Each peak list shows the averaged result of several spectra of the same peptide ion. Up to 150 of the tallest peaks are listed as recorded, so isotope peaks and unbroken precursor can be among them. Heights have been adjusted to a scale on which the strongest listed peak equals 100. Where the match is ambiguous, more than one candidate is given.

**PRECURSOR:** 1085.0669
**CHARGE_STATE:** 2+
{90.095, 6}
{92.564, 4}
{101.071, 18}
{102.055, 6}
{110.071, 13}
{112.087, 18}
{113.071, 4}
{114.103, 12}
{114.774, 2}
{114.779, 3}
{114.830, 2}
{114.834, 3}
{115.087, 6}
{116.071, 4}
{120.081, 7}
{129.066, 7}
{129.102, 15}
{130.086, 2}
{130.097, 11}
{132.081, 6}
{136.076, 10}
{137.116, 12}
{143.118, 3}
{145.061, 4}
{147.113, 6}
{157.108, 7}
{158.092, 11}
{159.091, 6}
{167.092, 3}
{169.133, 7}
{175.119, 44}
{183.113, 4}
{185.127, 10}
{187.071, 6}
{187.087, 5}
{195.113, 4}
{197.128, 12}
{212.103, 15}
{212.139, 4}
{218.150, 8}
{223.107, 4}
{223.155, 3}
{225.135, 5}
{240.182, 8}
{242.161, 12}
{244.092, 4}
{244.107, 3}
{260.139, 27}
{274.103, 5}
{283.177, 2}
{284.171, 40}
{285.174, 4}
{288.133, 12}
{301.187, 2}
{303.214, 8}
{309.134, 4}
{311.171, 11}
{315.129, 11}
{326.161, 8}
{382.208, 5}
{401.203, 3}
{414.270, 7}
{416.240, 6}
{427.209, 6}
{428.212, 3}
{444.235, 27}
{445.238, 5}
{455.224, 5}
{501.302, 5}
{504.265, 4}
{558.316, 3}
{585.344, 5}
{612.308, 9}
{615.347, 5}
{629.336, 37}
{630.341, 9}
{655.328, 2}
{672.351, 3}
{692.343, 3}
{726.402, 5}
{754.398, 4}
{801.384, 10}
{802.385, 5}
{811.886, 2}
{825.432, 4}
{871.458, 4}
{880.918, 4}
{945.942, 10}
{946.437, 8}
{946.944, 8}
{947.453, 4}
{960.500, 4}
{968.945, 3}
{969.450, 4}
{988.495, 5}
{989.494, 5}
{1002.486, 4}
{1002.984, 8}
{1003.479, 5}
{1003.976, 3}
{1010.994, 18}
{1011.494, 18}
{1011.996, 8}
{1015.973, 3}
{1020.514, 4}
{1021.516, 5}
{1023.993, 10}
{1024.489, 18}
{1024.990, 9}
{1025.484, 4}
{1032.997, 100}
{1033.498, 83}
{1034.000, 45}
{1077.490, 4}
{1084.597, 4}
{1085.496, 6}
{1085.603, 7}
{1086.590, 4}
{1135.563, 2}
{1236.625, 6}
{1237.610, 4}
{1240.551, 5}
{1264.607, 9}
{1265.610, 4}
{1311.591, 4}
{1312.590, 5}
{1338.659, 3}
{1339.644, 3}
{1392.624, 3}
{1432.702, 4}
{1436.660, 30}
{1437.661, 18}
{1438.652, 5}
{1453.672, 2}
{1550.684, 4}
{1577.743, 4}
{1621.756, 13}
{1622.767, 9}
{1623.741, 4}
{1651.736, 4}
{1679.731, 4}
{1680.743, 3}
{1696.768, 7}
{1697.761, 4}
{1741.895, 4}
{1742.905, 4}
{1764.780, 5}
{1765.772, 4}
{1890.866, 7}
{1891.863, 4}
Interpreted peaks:
imm. Q: 101.071
imm. E: 102.055
imm. H: 110.071
y1: 185.127
b2: 187.071
b3: 315.129
y3: 401.203
y6-NH3: 655.328
y6: 672.351
y15^2: 871.458
y9-H2O: 1020.514
y9-H2O+i: 1021.516
y12: 1432.702
y15: 1741.895
y15+i: 1742.905
Suggested sequence: ADQIPVLK[Label:13C(6)15N(2)]EETQHATVSER[Label:13C(6)15N(4)], 0.90
Mods: a heavy SILAC label on K8 and a heavy SILAC label on R19
Formula: C79[13C]12H151N21[15N]6O33
Monoisotopic mass: 2168.1192 Da
Explained intensity: 7%
Residues whose order the peaks leave open: A1-D2, P5-L7, K8-H13, A14-V16, S17-E18

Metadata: Sampled organism(s): Escherichia coli. These are HCD spectra.